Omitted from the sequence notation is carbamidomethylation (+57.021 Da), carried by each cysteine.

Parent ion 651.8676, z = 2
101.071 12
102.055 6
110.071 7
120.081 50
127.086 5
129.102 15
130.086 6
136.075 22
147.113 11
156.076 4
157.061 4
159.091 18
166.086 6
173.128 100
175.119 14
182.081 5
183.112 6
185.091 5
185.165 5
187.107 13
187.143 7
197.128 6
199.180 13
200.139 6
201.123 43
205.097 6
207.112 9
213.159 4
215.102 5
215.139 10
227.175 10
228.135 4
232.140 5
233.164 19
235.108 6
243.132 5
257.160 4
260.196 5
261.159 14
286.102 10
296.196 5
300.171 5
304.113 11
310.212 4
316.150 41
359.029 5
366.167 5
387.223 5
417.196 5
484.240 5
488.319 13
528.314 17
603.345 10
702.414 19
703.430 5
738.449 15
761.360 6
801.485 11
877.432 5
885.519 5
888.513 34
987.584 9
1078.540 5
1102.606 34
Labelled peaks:
ion	m/z
y1 +R	175.119
y4 +LTV	488.319
y5 +D	603.345
y6 +V	702.414
y7 +V	801.485
y8 +S	888.513
y9 +V	987.584
y10 +D	1102.606
b2 +TV	201.123
b3 +D	316.150
y2-NH3	257.160
b2-H2O	183.112
b5-H2O	484.240
a2	173.128
internal VS	187.107
internal LT-CO	187.143
internal LT-H2O	197.128
internal VD	215.102
internal LT	215.139
Interpretation: TVDVSVVDLTVR
Reliability: near certain
Elemental formula: C56H99N15O20
Theoretical neutral mass: 1301.7191 Da
Mass error: +1.2 ppm
Share of listed intensity explained: 49%
Measured neutral mass: 1301.721 Da
Termini: one end was not made by the enzyme
Order taken from the database: T1-V2, L9-V11

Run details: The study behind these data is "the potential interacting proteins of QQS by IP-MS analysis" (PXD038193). Organism(s): Arabidopsis thaliana. Recorded for this sample: material: anthers; time: flower stage 12-15; genotype: wild type; extract: anti-FLAG immunoprecipitation. Protease used: trypsin. Acquisition: HCD on LTQ.